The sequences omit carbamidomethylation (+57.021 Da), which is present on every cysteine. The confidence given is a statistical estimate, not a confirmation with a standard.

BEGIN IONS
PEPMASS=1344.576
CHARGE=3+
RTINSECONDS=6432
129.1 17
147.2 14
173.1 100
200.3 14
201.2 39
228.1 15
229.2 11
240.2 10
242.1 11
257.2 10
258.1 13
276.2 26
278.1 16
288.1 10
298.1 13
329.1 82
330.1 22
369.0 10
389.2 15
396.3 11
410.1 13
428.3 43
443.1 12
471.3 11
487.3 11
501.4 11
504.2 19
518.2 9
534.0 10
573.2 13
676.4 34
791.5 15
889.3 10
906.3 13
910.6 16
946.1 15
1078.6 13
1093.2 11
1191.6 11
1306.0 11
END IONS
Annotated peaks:
- 147.2: y1+ +K
- 276.2: y2+ +E
- 389.2: y3+ +L
- 504.2: y4+ +D
- 676.4: y6+ +GD
- 791.5: y7+ +D
- 396.3: y7++
- 1078.6: y10+ +GDD
- 1191.6: y11+ +L
- 910.6: y16++
- 946.1: y17++ +A
- 201.2: b2+ +SI
- 329.1: b3+ +Q
- 428.3: b4+ +V
- 129.1: y1-H2O+
- 258.1: y2-H2O+
- 487.3: y4-NH3+
- 173.1: a2+
- 906.3: y8+ or b8+
Best candidate: SIQVYNSNNAANYNDDQDDADERDLLGDDDGDDLEK (prob. 0.90)
Explained intensity: 67%
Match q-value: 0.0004
Order taken from the database: S1-I2, Y5-D19, D21-L25, G27-D29, G31-D32

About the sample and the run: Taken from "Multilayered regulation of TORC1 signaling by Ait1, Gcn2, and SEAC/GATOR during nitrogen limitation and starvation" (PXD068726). Species sampled: Saccharomyces cerevisiae. The proteins underwent trypsin digestion. Spectrometer: Orbitrap Fusion Lumos. Fragment masses are of low resolution, good to about 0.5 m/z.